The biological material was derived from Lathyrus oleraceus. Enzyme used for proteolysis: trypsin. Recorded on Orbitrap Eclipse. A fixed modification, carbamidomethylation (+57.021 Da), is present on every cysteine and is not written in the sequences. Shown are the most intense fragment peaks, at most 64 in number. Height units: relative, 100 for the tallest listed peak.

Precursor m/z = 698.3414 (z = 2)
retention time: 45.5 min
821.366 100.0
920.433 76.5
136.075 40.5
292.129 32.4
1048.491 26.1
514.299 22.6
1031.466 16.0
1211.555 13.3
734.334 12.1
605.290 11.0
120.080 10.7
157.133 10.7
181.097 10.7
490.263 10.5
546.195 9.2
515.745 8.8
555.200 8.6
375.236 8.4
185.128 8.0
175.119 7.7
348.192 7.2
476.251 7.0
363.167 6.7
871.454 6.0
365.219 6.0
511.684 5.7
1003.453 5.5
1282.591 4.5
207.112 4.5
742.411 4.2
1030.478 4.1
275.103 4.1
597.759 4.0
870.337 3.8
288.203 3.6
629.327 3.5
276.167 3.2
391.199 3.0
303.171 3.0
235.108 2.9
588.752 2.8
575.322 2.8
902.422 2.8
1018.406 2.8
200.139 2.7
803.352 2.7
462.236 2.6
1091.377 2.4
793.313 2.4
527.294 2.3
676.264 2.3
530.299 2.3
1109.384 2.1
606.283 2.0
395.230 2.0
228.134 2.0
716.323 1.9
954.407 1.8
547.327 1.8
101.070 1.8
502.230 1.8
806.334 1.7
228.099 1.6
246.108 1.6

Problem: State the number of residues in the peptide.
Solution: Length: 12 residues.

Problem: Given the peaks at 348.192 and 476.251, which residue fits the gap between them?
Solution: The gap comes to 128.059. The residue that fits is glutamine (Q), residue mass 128.059.

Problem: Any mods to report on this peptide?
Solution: The answer is no.

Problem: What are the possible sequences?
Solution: LAYQVSEDDVTR
Reliability: near certain, 99%

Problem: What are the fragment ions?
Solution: y1 +R (175.12) | y2 +T (276.17) | y3 +V (375.24) | y4 +D (490.26) | y5 +D (605.29) | y6 +E (734.33) | y7 +S (821.37) | y8 +V (920.43) | y9 +Q (1048.49) | y10 +Y (1211.56) | y10++ (606.28) | y11 +A (1282.59) | b2 +LA (185.13) | b3 +Y (348.19) | b4 +Q (476.25) | b5 +V (575.32) | y6-H2O (716.32) | y7-H2O (803.35) | y8-H2O (902.42) | y9-H2O (1030.48) | y9-NH3 (1031.47) | y9-H2O++ (515.75) | a2 (157.13) | a5 (547.33) | QV-CO internal (200.14) | AY-CO internal (207.11) | QV internal (228.13) | AY internal (235.11) | YQ internal (292.13) | AYQ internal (363.17) | YQV internal (391.20) | AYQV internal (462.24) | immonium Q (101.07) | immonium Y (136.08)
Probable second peptide in the scan: SSNHNHDDDSIEIDPELR (3+), giving y2 (288.20) | y4 (514.30) | y5 (629.33) | y6 (742.41) | y7 (871.45) | b10 (1109.38)